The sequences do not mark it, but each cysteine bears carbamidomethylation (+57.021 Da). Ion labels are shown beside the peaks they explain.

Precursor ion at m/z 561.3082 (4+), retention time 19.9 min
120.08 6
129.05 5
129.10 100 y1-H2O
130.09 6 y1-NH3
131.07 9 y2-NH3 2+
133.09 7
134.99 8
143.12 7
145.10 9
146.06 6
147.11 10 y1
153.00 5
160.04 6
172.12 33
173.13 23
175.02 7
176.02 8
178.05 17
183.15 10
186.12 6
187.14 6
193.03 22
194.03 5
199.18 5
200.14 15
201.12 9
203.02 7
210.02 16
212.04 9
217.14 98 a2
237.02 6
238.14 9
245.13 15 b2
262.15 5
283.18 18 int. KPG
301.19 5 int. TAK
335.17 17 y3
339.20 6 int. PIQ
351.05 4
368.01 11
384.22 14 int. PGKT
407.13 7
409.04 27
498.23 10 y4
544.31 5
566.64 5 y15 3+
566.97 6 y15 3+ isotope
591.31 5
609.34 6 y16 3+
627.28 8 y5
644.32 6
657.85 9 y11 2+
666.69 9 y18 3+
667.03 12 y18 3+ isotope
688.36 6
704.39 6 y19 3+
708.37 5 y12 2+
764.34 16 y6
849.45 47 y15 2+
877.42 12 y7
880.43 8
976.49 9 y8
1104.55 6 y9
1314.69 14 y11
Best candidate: MITAKPGKTPIQVLHEYGMK [confident]
Mods: none; Monoisotopic mass: 2241.2014 Da; Precursor mass error: +1.0 ppm; Share of listed intensity explained: 57%; Backbone bonds with an ion: 14 of 19; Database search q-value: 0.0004; Protein: Interferon-inducible double-stranded RNA-dependent protein kinase activator A (Prkra, Q9WTX2); Order not shown by the fragments: T3-A4, P6-K8, P10-I11, G18-M19

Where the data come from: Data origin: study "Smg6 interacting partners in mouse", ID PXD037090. In terms of species, the sample is from Mus musculus. Experimental condition: material: testis lysate; treatment: immunoprecipitation with anti-SMG6. Proteolytic enzyme: trypsin. Instrument and fragmentation method: LTQ Orbitrap Elite, HCD.